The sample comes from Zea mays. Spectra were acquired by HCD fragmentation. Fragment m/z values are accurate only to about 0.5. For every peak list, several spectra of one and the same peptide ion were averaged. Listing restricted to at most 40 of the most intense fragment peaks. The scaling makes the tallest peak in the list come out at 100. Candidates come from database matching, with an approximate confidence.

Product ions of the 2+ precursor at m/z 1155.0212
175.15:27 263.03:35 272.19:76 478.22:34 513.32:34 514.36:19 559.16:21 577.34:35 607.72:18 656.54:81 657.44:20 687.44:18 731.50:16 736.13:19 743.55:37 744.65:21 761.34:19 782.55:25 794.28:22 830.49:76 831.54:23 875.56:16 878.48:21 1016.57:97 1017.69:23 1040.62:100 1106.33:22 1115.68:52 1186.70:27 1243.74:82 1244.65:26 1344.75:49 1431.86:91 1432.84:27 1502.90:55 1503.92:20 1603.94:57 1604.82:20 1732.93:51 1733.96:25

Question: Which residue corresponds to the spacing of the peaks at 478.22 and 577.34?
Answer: Observed difference: 99.12. Matching residue: valine (V). Residue mass: 99.07.

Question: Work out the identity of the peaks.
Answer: y1 = 175.15, y2 = 272.19, y6 = 656.54, y7 = 743.55, y8 = 830.49, y9 = 1016.57, y10 = 1115.68, y11 = 1186.70, y12 = 1243.74, y13 = 1344.75, y14 = 1431.86, y15 = 1502.90, y16 = 1603.94, y17 = 1732.93, b2 = 263.03, b5 = 478.22, b6 = 577.34, b9 = 878.48, y6 iso1 = 657.44, y7 iso1 = 744.65, y8 iso1 = 831.54, y9 iso1 = 1017.69, y12 iso1 = 1244.65, y14 iso1 = 1432.84, y15 iso1 = 1503.92, y16 iso1 = 1604.82, y17 iso1 = 1733.96

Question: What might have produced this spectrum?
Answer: M[Oxidation]DSGAVETASTGAVWSSPSAEPR
Reliability: near certain, 99%

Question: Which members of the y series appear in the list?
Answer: y1, y2, y6, y7, y8, y9, y10, y11, y12, y13, y14, y15, y16 and y17.

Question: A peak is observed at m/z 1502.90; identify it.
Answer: mz=1502.90; ion=y15; description=the last 15 residues (ASTGAVWSSPSAEPR), charge 1+